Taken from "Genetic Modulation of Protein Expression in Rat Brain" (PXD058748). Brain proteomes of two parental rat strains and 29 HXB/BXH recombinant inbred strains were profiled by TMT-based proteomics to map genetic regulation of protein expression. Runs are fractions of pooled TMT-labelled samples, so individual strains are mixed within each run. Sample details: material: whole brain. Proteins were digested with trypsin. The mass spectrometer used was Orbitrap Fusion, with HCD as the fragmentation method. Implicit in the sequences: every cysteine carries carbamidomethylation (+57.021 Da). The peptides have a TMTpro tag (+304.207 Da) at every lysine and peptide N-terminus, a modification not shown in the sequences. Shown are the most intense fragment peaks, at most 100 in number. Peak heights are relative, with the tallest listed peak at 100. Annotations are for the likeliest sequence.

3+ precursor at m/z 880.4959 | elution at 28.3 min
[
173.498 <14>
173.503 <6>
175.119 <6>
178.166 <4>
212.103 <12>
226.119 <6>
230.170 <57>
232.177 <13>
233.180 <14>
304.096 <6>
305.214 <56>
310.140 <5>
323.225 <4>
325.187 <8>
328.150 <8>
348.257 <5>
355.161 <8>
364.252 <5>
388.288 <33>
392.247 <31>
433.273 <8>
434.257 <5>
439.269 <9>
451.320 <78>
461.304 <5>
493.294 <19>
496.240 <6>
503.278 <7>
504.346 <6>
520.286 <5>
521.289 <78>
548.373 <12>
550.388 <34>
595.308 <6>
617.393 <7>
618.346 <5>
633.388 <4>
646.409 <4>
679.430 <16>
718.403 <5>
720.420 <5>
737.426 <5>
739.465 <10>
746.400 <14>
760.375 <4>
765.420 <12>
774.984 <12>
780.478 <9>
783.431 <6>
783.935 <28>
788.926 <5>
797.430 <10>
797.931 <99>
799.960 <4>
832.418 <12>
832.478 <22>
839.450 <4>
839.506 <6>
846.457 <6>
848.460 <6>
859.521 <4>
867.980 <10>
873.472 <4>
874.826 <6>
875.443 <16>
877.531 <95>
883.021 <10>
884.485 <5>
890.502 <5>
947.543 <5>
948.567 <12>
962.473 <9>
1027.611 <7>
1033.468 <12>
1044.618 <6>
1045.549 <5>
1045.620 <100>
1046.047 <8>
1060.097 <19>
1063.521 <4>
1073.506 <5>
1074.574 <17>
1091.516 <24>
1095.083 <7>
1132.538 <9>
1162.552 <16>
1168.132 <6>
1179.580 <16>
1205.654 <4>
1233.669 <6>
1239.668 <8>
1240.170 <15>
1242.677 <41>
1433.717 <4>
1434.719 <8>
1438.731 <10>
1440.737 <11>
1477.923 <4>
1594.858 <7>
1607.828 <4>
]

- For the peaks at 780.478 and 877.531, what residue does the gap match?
  The difference is 97.053, which corresponds to proline (P), residue mass 97.053.

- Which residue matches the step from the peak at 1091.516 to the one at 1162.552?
  The spacing of 71.036 matches alanine (A), whose residue mass is 71.037.

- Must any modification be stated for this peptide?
  No, nothing to report.

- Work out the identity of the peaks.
  y1 (451.320), y2 (550.388), y3 (679.430), y4 (780.478), y5 (877.531), y5(2+) (439.269), y6 (948.567), y7 (1045.620), y8 (1477.923), y8(2+) (739.465), y9(2+) (774.984), y10(2+) (839.506), y11(2+) (883.021), y12(2+) (947.543), y14(2+) (1060.097), b1 (392.247), b2 (521.289), b3 (618.346), b4 (746.400), b5 (875.443), b6 (962.473), b7 (1091.516), b8 (1162.552), b9 (1594.858), b9(2+) (797.931), b10(2+) (846.457), b14(2+) (1045.549), b15(2+) (1095.083), y5-H2O (859.521), y7-H2O (1027.611), b2-H2O (503.278), b7-H2O (1073.506), b9-H2O(2+) (788.926), a1 (364.252), a2 (493.294), a4 (718.403), a7 (1063.521), parent-NH3(3+) (874.826), PQ internal (226.119), PTE-H2O internal (310.140), PTE internal (328.150), EPQ internal (355.161), PAPTE internal (496.240), AK internal (504.346), PAPTEV internal (595.308), EAK internal (633.388), SEAK internal (720.420), cleaved tag (305.214), b14(2+) 13C (1046.047)

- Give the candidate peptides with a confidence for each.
  SEPQESEAKPAPTEVK
Probability correct: 99%

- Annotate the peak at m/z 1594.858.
  The signal at m/z 1594.858 corresponds to b9, namely the first 9 residues (SEPQESEAK), charge 1+.